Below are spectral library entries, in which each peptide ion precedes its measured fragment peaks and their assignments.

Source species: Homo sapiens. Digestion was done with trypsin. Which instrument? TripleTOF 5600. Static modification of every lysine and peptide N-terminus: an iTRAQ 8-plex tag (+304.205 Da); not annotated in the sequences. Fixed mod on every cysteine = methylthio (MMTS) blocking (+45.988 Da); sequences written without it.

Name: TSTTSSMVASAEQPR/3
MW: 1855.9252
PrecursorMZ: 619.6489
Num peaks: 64
104.054 19 imm. M
141.096 19
143.079 8
143.104 19
145.107 14
147.106 14
157.106 8
158.087 18
159.075 11 internal-AS
159.105 10
160.091 10
162.095 11
163.106 9
175.118 9 y1
201.087 9 internal-AE
201.182 58
203.122 8
203.186 14
212.105 9
219.191 24
221.192 11
223.196 9
240.099 9 internal-EQ-H2O
255.145 38 y2-NH3
258.107 14 internal-EQ
272.175 42 y2
305.218 11
362.236 19
383.206 9 y3-NH3
388.252 12
400.228 32 y3
406.260 16 b1
408.219 9
417.222 9
434.258 19
451.313 24
457.269 10
475.270 15
493.293 9 b2
529.276 25 y4
547.332 11
576.333 14 b3-H2O
594.338 15 b3
600.306 34 y5
617.426 9
674.413 14
677.368 16
677.371 10 b4-H2O
687.346 85 y6
695.398 11 b4
740.369 14 y7-H2O
746.393 10
758.375 100 y7
764.422 15 b5-H2O
782.425 14 b5
787.500 9
851.416 9
851.455 65 b6-H2O
857.443 46 y8
869.437 43 b6
933.547 10
933.605 18
982.454 11
1000.480 37 b7
Conf.: confident

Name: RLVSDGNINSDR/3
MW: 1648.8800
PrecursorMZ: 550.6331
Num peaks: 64
110.073 38
136.076 16
141.097 22
143.107 25
145.103 22
147.111 18
153.108 16
158.088 18
159.104 16
162.099 13
167.088 13
172.076 11
175.121 73 y1
201.183 100
203.182 58
205.193 29
213.098 9
219.189 59
221.200 20
223.203 28
304.223 9
305.210 18
314.132 10
323.220 58
325.219 19
335.207 9
376.242 13
377.171 14 y3
388.254 9
405.268 11
433.269 62
438.269 59 b5^2
444.282 38
451.309 13
461.307 11 b1
474.195 16 y4-NH3
491.226 22 y4
523.800 24 b7^2
529.372 9
530.310 13
530.504 13
530.717 13
532.341 32
541.304 9
544.969 14 precursor-NH3^3
557.363 18 b2-NH3
571.315 9
604.310 25 y5
643.462 11
656.429 7 b3-NH3
669.402 9
718.340 13 y6
722.404 9
738.402 11 b11^2
751.427 7
752.390 9
775.371 33 y7
785.389 9
795.457 5
806.430 5
875.501 7
890.362 7
1046.591 20 b7
1131.685 7
Conf.: confident

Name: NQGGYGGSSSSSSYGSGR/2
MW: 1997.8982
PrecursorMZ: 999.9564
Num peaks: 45
143.103 4
145.107 5
147.115 2
163.056 2
168.065 2
175.115 1
203.190 1
204.096 1
219.192 2
305.211 1 whole tag
341.145 1
347.141 1
419.259 7 b1
443.150 1
539.245 1
539.301 1
540.261 1
547.312 6 b2
604.345 1 b3
608.275 1 y6-H2O
626.254 1
661.359 4 b4
713.333 1 y7
749.894 1
800.350 1 y8
824.435 1 b5
974.424 1 y10
990.947 2 precursor-H2O^2
991.383 1
991.458 6 precursor-NH3^2
1007.574 1
1025.512 1 b8
1112.518 1 b9
1118.466 1 y12
1175.490 4 y13
1338.538 1 y14
1395.591 3 y15
1452.598 4 y16
1563.593 2
1580.593 1
1581.623 1
1581.698 2
1963.817 1
1992.689 1
1998.910 100 precursor
Conf.: confident

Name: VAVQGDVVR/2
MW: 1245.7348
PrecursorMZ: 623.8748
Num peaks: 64
112.090 2
139.088 2
141.099 3
142.098 2
143.103 6
145.107 8
147.111 5
149.118 2
155.083 3
158.092 3 y1-NH3
159.104 2
161.111 3
162.099 2
175.119 14 y1
201.183 12
203.186 4
205.193 3
219.193 6
221.194 2
228.132 2
257.162 5 y2-NH3
272.133 2
301.119 3
304.226 4
305.211 6 whole tag
351.725 2
355.168 2
373.256 23 y3
376.290 6 a1
383.159 2
388.248 2
400.191 2
404.280 23 b1
406.263 2
447.304 2
451.322 3
471.247 3 y4-NH3
475.316 10 b2
545.307 6 y5
547.363 2
547.367 3
548.369 5
574.385 4 b3
605.389 2
656.341 2 y6-NH3
673.359 8 y6
702.442 4 b4
729.417 2
772.427 9 y7
842.490 2
843.471 28 y8
853.463 3
874.485 7 b6
942.542 38
973.590 2
1028.565 8
1072.647 2 b8
1083.626 2
1098.628 2
1100.615 3
1102.660 6
1105.629 3
1229.713 2
1246.744 100 precursor
Conf.: confident

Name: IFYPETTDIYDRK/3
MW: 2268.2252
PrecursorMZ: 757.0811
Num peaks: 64
110.073 43
136.075 70 imm. Y
141.098 33
143.105 47
145.105 37
147.110 33
157.100 27
159.101 38
161.113 23
163.113 23
175.119 33
199.109 23
201.185 77
203.184 64
205.189 53
219.197 50
221.199 30
227.106 29
261.159 20
304.222 37
305.206 47
305.239 20
390.306 20 a1
404.290 13
418.300 100 b1
420.253 20
433.281 13
451.318 60 y1
461.325 17
499.801 23 y5^2
544.239 13
565.375 28 b2
590.376 13
607.430 30 y2
670.328 10
676.418 10
728.414 14 b3
728.465 10
830.468 10
852.950 13 y11^2
853.425 10
868.511 10
885.508 13 y4
926.479 10 y12^2
956.591 7
998.601 17 y5
1011.537 7
1024.998 7
1057.519 7
1092.655 7
1094.638 10
1107.614 7
1109.499 7
1110.546 10
1272.689 10
1315.735 20 y8
1323.633 10
1396.725 8
1400.651 10
1541.776 7
1541.805 37 y10
1541.883 10
1547.668 7
2269.231 73
Conf.: confident